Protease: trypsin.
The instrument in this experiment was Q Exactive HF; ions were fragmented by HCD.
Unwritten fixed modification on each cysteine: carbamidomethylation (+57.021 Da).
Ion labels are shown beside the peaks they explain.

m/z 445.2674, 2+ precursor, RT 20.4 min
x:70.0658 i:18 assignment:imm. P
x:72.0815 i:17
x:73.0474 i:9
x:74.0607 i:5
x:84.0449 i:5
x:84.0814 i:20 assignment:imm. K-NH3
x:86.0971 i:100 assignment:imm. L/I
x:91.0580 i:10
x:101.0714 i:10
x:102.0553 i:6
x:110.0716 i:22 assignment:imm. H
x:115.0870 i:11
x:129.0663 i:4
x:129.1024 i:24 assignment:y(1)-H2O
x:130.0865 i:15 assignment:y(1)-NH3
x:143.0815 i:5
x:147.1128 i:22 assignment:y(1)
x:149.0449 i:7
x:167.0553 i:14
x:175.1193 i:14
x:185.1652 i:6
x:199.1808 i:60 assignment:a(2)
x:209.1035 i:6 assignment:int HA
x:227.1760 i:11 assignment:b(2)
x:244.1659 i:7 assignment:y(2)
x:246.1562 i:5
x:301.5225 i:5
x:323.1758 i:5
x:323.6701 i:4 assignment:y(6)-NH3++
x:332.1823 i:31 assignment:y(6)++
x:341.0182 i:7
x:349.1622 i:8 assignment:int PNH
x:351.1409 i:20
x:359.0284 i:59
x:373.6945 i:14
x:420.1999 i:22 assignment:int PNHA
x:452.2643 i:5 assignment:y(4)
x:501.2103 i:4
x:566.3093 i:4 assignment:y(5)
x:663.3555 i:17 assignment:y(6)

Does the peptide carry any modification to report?
None to report.

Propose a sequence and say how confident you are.
1) LLPNHAPK: 0.99

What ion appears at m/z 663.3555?
Ion: y(6). m/z: 663.3555. Corresponds to the last 6 residues (PNHAPK), charge 1+.